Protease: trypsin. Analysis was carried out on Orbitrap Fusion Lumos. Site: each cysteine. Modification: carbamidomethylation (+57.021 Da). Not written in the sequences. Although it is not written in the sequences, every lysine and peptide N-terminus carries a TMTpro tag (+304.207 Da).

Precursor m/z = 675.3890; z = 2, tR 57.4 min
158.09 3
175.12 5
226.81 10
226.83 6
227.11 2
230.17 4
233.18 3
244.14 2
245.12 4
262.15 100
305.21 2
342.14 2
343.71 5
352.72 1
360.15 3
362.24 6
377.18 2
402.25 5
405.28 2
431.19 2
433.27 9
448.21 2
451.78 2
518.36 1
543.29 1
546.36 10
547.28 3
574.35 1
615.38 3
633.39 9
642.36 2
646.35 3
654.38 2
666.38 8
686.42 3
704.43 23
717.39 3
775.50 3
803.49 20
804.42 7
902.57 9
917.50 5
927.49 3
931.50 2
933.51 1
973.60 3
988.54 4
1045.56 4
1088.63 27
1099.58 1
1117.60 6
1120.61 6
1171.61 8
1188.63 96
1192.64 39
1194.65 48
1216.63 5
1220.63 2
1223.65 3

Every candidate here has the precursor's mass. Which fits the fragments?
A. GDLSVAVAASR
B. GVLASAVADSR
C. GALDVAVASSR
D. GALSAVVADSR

Selected: D, GALSAVVADSR. Matched b and y ion counts: 5 for A, 11 for B, 9 for C and 19 for D.

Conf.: firm, 99%
What each peak is:
175.12 y1
262.15 y2
377.18 y3
448.21 y4
547.28 y5
646.35 y6
717.39 y7
804.42 y8
917.50 y9
988.54 y10
362.24 b1
433.27 b2
546.36 b3
633.39 b4
704.43 b5
803.49 b6
902.57 b7
973.60 b8
1088.63 b9
158.09 y1-NH3
244.14 y2-H2O
245.12 y2-NH3
360.15 y3-NH3
431.19 y4-NH3
615.38 b4-H2O
686.42 b5-H2O
405.28 a2
518.36 a3
775.50 a6
666.38 prec-H2O++
305.21 tag ion